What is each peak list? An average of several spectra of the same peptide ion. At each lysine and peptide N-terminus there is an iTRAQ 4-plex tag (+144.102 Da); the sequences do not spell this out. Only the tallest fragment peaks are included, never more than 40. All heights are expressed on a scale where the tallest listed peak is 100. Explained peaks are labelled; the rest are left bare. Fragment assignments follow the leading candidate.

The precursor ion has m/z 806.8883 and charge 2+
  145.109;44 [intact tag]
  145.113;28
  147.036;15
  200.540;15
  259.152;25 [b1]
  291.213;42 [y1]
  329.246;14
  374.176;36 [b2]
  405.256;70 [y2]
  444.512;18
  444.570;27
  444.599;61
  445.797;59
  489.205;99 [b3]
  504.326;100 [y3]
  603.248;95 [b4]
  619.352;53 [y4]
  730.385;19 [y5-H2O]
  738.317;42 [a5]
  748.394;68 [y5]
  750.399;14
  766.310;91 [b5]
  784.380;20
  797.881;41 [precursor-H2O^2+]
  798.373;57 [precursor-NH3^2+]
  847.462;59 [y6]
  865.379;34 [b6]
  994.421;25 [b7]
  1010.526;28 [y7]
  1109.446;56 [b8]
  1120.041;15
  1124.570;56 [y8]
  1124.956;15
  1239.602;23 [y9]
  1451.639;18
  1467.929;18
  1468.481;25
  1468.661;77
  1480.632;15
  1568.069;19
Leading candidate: NDDNYVEDVNK
Estimated confidence: 99%
PTMs: only the fixed ones
Formula: C62[13C]6H105N17[15N]2O26
Calculated monoisotopic mass: 1611.7620 Da
Cleavages seen: 10 of 10

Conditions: The specimen is from Plasmodium falciparum. Acquired with HCD fragmentation.